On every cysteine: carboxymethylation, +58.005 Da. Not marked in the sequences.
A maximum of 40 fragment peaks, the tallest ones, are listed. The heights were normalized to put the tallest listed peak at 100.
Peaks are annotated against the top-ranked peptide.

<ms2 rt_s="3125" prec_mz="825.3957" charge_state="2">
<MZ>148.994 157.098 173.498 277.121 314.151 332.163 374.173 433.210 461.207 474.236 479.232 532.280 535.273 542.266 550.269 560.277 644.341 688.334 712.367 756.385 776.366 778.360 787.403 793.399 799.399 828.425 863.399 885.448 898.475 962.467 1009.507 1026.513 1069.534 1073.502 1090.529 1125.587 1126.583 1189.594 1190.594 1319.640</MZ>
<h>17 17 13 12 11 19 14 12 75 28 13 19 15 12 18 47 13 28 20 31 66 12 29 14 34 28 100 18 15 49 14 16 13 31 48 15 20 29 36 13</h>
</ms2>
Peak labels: 479.23 y4+; 550.27 y5+ +A; 776.37 y7+ +PE; 863.40 y8+ +S; 962.47 y9+ +V; 1090.53 y10+ +Q; 1189.59 y11+ +V; 332.16 b3+ +SPF; 461.21 b4+ +E; 560.28 b5+ +V; 688.33 b6+ +Q; 787.40 b7+ +V; 712.37 y7-CH4SO+; 799.40 y8-CH4SO+; 898.48 y9-CH4SO+; 1073.50 y10-NH3+; 314.15 b3-H2O+; 542.27 b5-H2O+; 157.10 a2+; 433.21 a4+; 532.28 a5+; 793.40 precursor-CH4SO++; 277.12 int(FE); 374.17 int(PFE); 1190.59 y11+ isotope
Rank 1: SPFEVQVSPEAGM[Oxidation]QK (0.99)
Elemental formula: C71H112N18O25S | Precursor error: +0.1 ppm | Backbone bonds with an ion: 8 of 14 | Precursor neutral mass: 1648.777 Da | Stretches of unproven order: S1-F3, P9-E10, G12-K15

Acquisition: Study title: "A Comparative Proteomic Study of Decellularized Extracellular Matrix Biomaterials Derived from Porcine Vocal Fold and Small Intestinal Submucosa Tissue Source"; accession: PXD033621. The analysed material came from Sus scrofa. Conditions of this sample: material: vocal fold; treatment: decellularized. The proteins had been digested by trypsin. Spectra from Orbitrap Fusion.